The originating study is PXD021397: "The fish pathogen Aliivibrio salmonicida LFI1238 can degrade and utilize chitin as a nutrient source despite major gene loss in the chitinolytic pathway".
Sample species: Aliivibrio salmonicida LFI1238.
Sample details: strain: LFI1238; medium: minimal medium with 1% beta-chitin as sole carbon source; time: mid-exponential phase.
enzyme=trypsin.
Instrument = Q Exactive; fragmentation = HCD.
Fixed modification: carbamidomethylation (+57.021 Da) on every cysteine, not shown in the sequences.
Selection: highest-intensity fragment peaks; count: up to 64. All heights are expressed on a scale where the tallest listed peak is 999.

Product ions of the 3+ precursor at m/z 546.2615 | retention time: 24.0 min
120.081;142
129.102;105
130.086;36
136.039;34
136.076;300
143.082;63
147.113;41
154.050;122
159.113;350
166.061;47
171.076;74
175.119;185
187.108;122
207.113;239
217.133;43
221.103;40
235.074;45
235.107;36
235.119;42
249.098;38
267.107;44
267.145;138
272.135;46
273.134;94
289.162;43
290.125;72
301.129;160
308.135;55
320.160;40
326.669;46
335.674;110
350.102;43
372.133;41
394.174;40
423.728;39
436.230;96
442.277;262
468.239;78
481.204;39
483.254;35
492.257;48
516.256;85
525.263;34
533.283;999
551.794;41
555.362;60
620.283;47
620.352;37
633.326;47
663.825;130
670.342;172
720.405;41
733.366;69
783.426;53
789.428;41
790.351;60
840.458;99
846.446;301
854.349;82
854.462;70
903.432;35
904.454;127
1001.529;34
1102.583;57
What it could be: {"SM(ox)HYTFAIHPFNR": "99%"}
Molecular formula: C75H105N21O19S; Theoretical neutral mass: 1635.7616 Da; Precursor error: +0.6 ppm; Matched intensity: 54%; Residues whose order the peaks leave open: S1-M2
Annotated peaks: 120.081 [imm. F] | 136.076 [imm. Y] | 171.076 [b2-CH4SO] | 175.119 [y1] | 235.074 [b2] | 235.119 [internal-HP] | 267.145 [y4^2+] | 272.135 [y2-NH3] | 273.134 [internal-HY-CO] | 289.162 [y2] | 301.129 [internal-HY] | 308.135 [b3-CH4SO] | 320.160 [internal-TFA] | 335.674 [y5^2+] | 372.133 [b3] | 436.230 [y3] | 468.239 [y11^3+] | 516.256 [y4-NH3] | 533.283 [y4] | 551.794 [y9^2+] | 633.326 [y10^2+] | 670.342 [y5] | 783.426 [y6] | 790.351 [b7-CH4SO] | 854.349 [b7] | 854.462 [y7] | 903.432 [b8-CH4SO] | 1001.529 [y8] | 1102.583 [y9]
Likely also present: SVDSM(ox)IPIGR [z=2] - 187.108 [b2] | 442.277 [y4] | 555.362 [y5] | 789.428 [y7] | 904.454 [y8]